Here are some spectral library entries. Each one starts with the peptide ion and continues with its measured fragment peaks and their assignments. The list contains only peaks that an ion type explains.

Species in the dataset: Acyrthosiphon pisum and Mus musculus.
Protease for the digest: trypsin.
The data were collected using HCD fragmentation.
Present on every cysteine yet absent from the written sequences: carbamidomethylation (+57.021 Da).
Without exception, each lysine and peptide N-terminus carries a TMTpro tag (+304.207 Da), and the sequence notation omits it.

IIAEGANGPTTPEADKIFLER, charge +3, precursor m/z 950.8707
[120.081:54] [imm. F];[175.119:388] [y1]
[304.162:74] [y2];[305.214:252] [cleaved tag]
[390.304:356] [a1];[417.246:95] [y3]
[418.299:1000] [b1];[503.388:52] [a2]
[531.383:647] [b2];[555.354:295] [y6²⁺]
[564.314:212] [y4];[602.420:482] [b3]
[648.388:97] [y8²⁺];[677.398:111] [y5]
[703.467:70] [a4];[731.462:518] [b4]
[761.434:367] [y10²⁺];[788.484:393] [b5]
[811.957:95] [y11²⁺];[812.459:106] [y11²⁺ 13C]
[831.526:84] [a6];[859.521:456] [b6]
[911.008:160] [y13²⁺];[939.519:175] [y14²⁺]
[945.197:207] [precursor-NH3³⁺];[958.554:51] [internal-PEADKI]
[973.564:413] [b7];[996.540:83] [y15²⁺]
[1030.586:394] [b8];[1060.568:77] [y17²⁺]
[1061.071:156] [y17²⁺ 13C];[1109.701:335] [y6]
[1125.090:52] [y18²⁺];[1125.593:87] [y18²⁺ 13C]
[1160.609:95] [y19²⁺];[1161.111:170] [y19²⁺ 13C]
[1217.152:89] [y20²⁺];[1217.654:230] [y20²⁺ 13C]
[1224.729:94] [y7];[1228.687:53] [b10]
[1295.767:143] [y8];[1311.719:130] [b11-H2O]
[1329.732:81] [b11];[1330.729:84] [b11 13C]
[1338.730:146] [b20²⁺];[1424.807:57] [y9]
[1504.835:66] [y10-NH3];[1521.860:743] [y10]
[1622.908:82] [y11]
Certainty: very strong

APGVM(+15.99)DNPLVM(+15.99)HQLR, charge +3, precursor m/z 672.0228
[110.071:803] [imm. H];[155.081:50] [internal-PG]
[175.119:196] [y1];[183.149:179] [internal-PL-CO]
[211.144:111] [internal-PL];[263.070:111] [internal-M(+15.99)D]
[288.203:64] [y2];[305.215:117] [cleaved tag]
[348.257:125] [a1];[376.252:1000] [b1]
[377.113:81] [internal-M(+15.99)DN];[401.185:53] [internal-PGVM(+15.99)]
[416.262:108] [y3];[473.284:85] [y8-CH4SO²⁺]
[505.284:174] [y8²⁺];[516.212:92] [internal-PGVM(+15.99)D]
[530.326:718] [b3];[553.321:251] [y4]
[601.400:277] [a4];[629.394:982] [b4]
[630.256:86] [internal-PGVM(+15.99)DN];[636.358:409] [y5-CH4SO]
[700.356:230] [y5];[735.426:561] [y6-CH4SO]
[776.430:66] [b5];[799.424:290] [y6]
[827.458:81] [b6-CH4SO];[848.511:219] [y7-CH4SO]
[891.456:74] [b6];[912.510:102] [y7]
[941.501:121] [b7-CH4SO];[945.563:654] [y8-CH4SO]
[1005.500:172] [b7];[1009.562:264] [y8]
[1059.607:83] [y9-CH4SO];[1174.634:84] [y10-CH4SO]
Certainty: very strong

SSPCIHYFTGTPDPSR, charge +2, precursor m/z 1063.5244
[110.071:32] [imm. H];[175.119:158] [y1]
[305.215:33] [cleaved tag];[341.193:50] [y3-H2O]
[342.177:72] [y3-NH3];[359.204:1000] [y3]
[364.252:22] [a1];[392.247:126] [b1]
[451.284:34] [a2];[461.268:30] [b2-H2O]
[479.279:130] [b2];[554.257:24] [y5-NH3]
[571.284:63] [y5];[708.367:40] [a4]
[729.352:53] [y7];[736.362:127] [b4]
[821.451:88] [a5];[830.399:68] [y8]
[849.449:136] [b5];[884.421:19] [b13²⁺]
[958.510:54] [a6];[977.469:103] [y9]
[986.505:173] [b6];[1054.513:52] [precursor-H2O²⁺]
[1121.575:45] [a7];[1140.532:130] [y10]
[1149.569:84] [b7];[1268.643:23] [a8]
[1277.592:153] [y11];[1296.637:54] [b8]
[1390.677:41] [y12];[1397.688:23] [b9]
[1537.741:26] [b11-H2O];[1550.706:21] [y13]
[1555.753:33] [b11];[1647.759:133] [y14]
[1734.789:54] [y15];[1767.833:157] [b13]
Certainty: very strong

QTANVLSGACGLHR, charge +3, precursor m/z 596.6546
[110.071:421] [imm. H];[112.087:52] [imm. R-NH3]
[158.092:80] [y1-NH3];[173.092:48] [internal-TA]
[175.119:499] [y1];[295.151:61] [y2-NH3]
[305.215:129] [cleaved tag];[312.178:63] [y2]
[433.273:207] [b1];[482.284:116] [y4]
[516.310:99] [b2-H2O];[526.273:68] [y10-H2O²⁺]
[534.321:261] [b2];[587.348:44] [b3-H2O]
[605.358:348] [b3];[642.314:130] [y5]
[691.406:76] [a4];[713.350:81] [y6]
[719.401:1000] [b4];[770.372:311] [y7]
[790.473:65] [a5];[818.470:287] [b5]
[840.377:73] [y8-NH3];[857.405:800] [y8]
[970.489:332] [y9]
Certainty: very strong

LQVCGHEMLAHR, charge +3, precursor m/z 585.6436
[110.071:1000] [imm. H];[112.087:70] [imm. R-NH3]
[158.092:109] [y1-NH3];[175.119:633] [y1]
[295.152:67] [y2-NH3];[305.215:106] [cleaved tag]
[312.178:78] [y2];[383.215:115] [y3]
[390.304:58] [a1];[418.299:335] [b1]
[447.225:72] [y7²⁺];[496.300:129] [y4]
[500.272:98] [b6²⁺];[546.357:553] [b2]
[564.794:163] [b7²⁺];[617.432:55] [a3]
[627.340:360] [y5];[630.314:64] [b8²⁺]
[645.425:206] [b3];[738.373:57] [y6-H2O]
[756.383:440] [y6];[805.456:139] [b4]
[862.478:225] [b5];[893.441:109] [y7]
[1110.494:237] [y9];[1209.563:90] [y10]
[1210.565:97] [y10 13C];[1337.620:70] [y11]
Certainty: very strong

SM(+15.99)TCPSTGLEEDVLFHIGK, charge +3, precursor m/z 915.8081
[110.071:464] [imm. H];[120.081:49] [imm. F]
[223.155:89] [internal-HI-CO];[251.150:63] [internal-HI]
[257.140:43] [internal-FH-CO];[285.135:105] [internal-FH]
[305.215:59] [cleaved tag];[356.109:50] [internal-EED-H2O]
[364.252:40] [a1];[374.120:49] [internal-EED]
[379.746:175] [y4²⁺];[392.246:74] [b1]
[398.219:89] [internal-LFH];[451.320:129] [y1]
[453.280:52] [y5²⁺];[475.284:27] [b2-CH4SO]
[487.204:23] [internal-LEED];[508.342:1000] [y2]
[509.823:26] [y6²⁺];[539.282:55] [b2]
[559.357:31] [y7²⁺];[576.332:44] [b3-CH4SO]
[585.289:53] [internal-PSTGLE];[621.426:610] [y3]
[640.330:85] [b3];[736.363:199] [b4-CH4SO]
[758.485:410] [y4];[772.366:54] [a4]
[782.351:24] [b4-H2O];[800.361:435] [b4]
[894.476:46] [precursor-CH4SO³⁺];[894.810:105] [precursor-CH4SO³⁺ 13C]
[905.554:199] [y5];[920.447:45] [b6-CH4SO]
[973.533:30] [y15²⁺];[984.445:73] [b6]
[1018.638:79] [y6];[1021.495:43] [b7-CH4SO]
[1078.518:36] [b8-CH4SO];[1085.493:66] [b7]
[1142.514:57] [b8];[1191.601:31] [b9-CH4SO]
[1255.597:38] [b9]
Certainty: very strong